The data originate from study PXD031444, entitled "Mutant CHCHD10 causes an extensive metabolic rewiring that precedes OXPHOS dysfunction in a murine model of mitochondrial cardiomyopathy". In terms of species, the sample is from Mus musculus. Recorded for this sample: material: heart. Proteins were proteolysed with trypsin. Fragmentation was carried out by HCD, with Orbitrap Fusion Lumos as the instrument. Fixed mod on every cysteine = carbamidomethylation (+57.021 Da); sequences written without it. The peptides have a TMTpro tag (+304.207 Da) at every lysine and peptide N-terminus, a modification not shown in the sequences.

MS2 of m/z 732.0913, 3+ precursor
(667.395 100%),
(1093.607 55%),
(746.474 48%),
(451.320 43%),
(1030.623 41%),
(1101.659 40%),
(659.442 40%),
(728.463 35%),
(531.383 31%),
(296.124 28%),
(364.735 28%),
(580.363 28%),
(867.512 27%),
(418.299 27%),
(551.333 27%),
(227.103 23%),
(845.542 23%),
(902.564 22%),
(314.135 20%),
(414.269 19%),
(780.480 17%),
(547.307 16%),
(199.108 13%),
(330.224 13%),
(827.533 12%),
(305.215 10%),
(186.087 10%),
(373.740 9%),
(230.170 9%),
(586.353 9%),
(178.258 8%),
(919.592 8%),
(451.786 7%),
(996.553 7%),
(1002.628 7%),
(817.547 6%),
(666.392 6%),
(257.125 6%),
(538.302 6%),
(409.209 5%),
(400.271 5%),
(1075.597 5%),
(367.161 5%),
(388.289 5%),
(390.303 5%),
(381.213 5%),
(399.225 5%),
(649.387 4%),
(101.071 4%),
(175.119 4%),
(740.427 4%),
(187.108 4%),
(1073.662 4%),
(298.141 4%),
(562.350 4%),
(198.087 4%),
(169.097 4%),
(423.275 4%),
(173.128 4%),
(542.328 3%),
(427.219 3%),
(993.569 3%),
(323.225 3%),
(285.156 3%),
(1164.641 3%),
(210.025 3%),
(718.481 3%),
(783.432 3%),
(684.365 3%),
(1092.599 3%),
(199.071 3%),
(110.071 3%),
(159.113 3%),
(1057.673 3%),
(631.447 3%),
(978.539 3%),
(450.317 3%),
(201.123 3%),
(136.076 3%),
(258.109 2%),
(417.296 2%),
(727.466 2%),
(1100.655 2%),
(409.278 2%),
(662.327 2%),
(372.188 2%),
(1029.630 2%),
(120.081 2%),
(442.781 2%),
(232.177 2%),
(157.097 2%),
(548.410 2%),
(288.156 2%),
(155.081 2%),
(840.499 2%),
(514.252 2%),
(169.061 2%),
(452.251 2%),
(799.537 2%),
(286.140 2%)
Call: LLQSVGQAPESISEK [0.99]
Modified residues: only the fixed ones
Error: +0.9 ppm
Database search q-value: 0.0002
Source protein: NEDD8-activating enzyme E1 regulatory subunit (Nae1, Q8VBW6)
Protein positions: 364-378
Measured neutral mass: 2193.252 Da
Order taken from the database: none
Peak labels: 451.320 y1, 580.363 y2, 667.395 y3, 780.480 y4, 867.512 y5, 996.553 y6, 1093.607 y7, 547.307 y7^2, 1164.641 y8, 418.299 b1, 531.383 b2, 659.442 b3, 746.474 b4, 845.542 b5, 902.564 b6, 1030.623 b7, 1101.659 b8, 562.350 y2-H2O, 649.387 y3-H2O, 978.539 y6-H2O, 1075.597 y7-H2O, 538.302 y7-H2O^2, 728.463 b4-H2O, 827.533 b5-H2O, 390.303 a1, 631.447 a3, 718.481 a4, 817.547 a5, 1002.628 a7, 1073.662 a8, 157.097 VG internal, 159.113 SV-CO internal, 169.097 AP internal, 173.128 SI-CO internal, 186.087 GQ internal, 187.108 SV internal, 199.108 PE-CO internal, 201.123 SI internal, 227.103 PE internal, 257.125 GQA internal, 285.156 VGQ internal, 288.156 SIS internal, 296.124 PES-H2O internal, 298.141 APE internal, 314.135 PES internal, 372.188 QSVG internal, 427.219 PESI internal, 514.252 PESIS internal, 101.071 Imm-Q, 305.215 cleaved tag